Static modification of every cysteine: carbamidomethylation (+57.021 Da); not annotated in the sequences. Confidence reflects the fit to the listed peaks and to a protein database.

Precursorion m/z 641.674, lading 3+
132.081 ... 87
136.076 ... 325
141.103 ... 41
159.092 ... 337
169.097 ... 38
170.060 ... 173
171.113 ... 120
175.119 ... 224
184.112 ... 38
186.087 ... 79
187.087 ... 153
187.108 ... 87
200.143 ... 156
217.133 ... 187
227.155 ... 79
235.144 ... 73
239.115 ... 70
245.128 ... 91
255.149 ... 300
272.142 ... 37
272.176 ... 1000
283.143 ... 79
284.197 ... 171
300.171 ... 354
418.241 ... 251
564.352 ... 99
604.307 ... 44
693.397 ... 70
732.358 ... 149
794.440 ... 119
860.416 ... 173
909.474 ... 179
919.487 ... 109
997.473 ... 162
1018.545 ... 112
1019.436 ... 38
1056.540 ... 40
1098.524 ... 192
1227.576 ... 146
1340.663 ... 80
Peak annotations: 175.119 [y1 +R] | 418.241 [y4 +GSV] | 604.307 [y6 +AD] | 732.358 [y7 +Q] | 860.416 [y8 +Q] | 997.473 [y9 +H] | 1098.524 [y10 +T] | 1227.576 [y11 +E] | 1340.663 [y12 +L] | 300.171 [b2 +WI] | 272.176 [a2] | 169.097 [SV-H2O internal] | 171.113 [VA internal] | 187.108 [SV internal] | 239.115 [TH internal] | 284.197 [IVA internal] | 159.092 [Imm-W]
Peptide matches:
#1 WIVALLETHQQADGSVR - 99%
Monoisotopic mass: 1922.0010 Da | Matched intensity: 57% | Cleavages seen: 10 of 16 | Observed mass: 1922.000 Da

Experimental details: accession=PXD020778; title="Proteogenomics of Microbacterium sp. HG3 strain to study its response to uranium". The sample under study is from Microbacterium sp. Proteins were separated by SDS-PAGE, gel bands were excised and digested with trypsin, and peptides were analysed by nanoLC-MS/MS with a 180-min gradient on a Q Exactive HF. Sample details: strain: HG3. The protease used was trypsin. MS instrument: Q Exactive HF.